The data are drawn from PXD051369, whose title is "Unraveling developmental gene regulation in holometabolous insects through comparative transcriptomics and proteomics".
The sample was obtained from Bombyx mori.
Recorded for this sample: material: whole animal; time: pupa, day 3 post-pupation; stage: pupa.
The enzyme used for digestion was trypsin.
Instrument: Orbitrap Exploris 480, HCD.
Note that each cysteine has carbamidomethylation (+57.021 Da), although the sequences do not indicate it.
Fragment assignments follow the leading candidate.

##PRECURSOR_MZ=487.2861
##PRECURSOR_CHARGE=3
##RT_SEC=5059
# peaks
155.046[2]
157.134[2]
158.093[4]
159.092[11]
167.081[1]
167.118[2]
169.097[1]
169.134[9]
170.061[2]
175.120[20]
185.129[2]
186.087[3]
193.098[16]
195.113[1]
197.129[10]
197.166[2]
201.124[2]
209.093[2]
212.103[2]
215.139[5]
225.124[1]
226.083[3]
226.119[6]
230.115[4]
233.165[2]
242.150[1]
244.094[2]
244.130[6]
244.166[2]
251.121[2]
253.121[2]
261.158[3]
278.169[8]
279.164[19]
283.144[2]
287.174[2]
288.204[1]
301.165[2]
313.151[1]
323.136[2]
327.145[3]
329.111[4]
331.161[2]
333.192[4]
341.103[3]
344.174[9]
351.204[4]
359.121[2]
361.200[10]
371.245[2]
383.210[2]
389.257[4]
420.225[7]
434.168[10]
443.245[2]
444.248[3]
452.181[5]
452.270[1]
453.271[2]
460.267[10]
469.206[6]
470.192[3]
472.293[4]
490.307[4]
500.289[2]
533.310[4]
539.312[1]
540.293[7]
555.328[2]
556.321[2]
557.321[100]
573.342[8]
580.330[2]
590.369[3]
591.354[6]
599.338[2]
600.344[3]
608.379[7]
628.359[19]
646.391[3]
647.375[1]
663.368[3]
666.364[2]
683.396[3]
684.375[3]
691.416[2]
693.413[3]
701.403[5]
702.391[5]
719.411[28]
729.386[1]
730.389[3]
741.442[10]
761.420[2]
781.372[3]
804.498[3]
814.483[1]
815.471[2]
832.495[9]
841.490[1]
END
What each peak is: y1 +R at 175.12, y2 +W at 361.20, y3 +V at 460.27, y4 +P at 557.32, y4²⁺ at 279.16, y5 +A at 628.36, y6 +L at 741.44, b3 +KFI at 389.26, b4 +T at 490.31, b5 +T at 591.35, b6 +Q at 719.41, b7 +L at 832.50, b8²⁺ +A at 452.27, y1-NH3 at 158.09, y2-NH3 at 344.17, y3-NH3 at 443.25, y4-H2O at 539.31, y4-NH3 at 540.29, b3-H2O at 371.25, b4-H2O at 472.29, b5-H2O at 573.34, b5-H2O²⁺ at 287.17, b6-H2O at 701.40, b6-NH3 at 702.39, b6-H2O²⁺ at 351.20, b7-H2O at 814.48, b7-NH3 at 815.47, a6 at 691.42, a7 at 804.50, internal-LA-CO at 157.13, internal-AP at 169.10, internal-PV-CO at 169.13, internal-LA at 185.13, internal-PV at 197.13, internal-TQ-H2O at 212.10, internal-IT at 215.14, internal-TQ at 230.12, internal-FI-CO at 233.17, internal-QL at 242.15, internal-FI at 261.16, internal-TTQ-H2O at 313.15, internal-TTQ at 331.16, internal-PVW at 383.21, internal-ITTQ at 444.25, immonium W at 159.09
First choice: KFITTQLAPVWR
Chance of being right: 0.99
Chemical formula: C70H110N18O16
Theoretical neutral mass: 1458.8347 Da
Error: +1.2 ppm
Bond coverage: 9 of 11
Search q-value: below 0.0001
Species: Bombyx mori